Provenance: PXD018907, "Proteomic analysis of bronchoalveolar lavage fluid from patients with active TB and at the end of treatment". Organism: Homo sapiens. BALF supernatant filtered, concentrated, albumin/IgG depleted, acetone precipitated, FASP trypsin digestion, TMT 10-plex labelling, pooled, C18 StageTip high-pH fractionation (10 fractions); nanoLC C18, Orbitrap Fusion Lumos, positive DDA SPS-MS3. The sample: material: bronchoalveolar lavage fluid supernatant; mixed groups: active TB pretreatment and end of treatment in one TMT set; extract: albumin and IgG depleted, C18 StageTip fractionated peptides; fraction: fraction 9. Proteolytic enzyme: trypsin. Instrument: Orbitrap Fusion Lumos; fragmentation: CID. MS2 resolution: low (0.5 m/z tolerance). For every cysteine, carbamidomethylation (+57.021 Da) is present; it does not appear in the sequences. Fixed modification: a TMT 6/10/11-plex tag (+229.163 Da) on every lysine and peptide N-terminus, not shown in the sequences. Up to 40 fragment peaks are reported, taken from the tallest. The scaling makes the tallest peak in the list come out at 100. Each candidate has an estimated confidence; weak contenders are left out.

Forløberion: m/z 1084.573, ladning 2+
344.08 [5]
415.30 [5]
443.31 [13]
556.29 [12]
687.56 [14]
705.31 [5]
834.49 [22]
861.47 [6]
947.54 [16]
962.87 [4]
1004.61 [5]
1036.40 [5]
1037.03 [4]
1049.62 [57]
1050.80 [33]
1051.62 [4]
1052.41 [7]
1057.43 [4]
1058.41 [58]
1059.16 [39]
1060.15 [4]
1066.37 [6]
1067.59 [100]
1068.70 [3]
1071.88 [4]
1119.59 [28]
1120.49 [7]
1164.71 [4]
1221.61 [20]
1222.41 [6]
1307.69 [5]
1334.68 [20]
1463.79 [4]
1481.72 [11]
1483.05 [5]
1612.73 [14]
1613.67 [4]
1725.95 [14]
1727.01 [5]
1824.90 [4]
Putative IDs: {"NVIMFLGDGMGVSTVTAAR": "99%"}
Elemental formula: C91[13C]4H159N24[15N]O28S2
From protein: Alkaline phosphatase, tissue-nonspecific isozyme (ALPL, P05186)
Residues: 53-71
Taxon: Homo sapiens
Neutral mass: 2167.131 Da
Residues the ladder does not order: G9-M10, G11-V12, S13-R19
Fragment ions: b1 (344.08) | a2 (415.30) | b2 (443.31) | b3 (556.29) | b4 (687.56) | y7 (705.31) | b5 (834.49) | y9 (861.47) | b6 (947.54) | b7 (1004.61) | y11 (1049.62) | y11 13C (1050.80) | b8 (1119.59) | b8 13C (1120.49) | y12 (1164.71) | y13 (1221.61) | y13 13C (1222.41) | b10 (1307.69) | y14 (1334.68) | b12 (1463.79) | y15 (1481.72) | y16 (1612.73) | y16 13C (1613.67) | y17 (1725.95) | y17 13C (1727.01) | y18 (1824.90)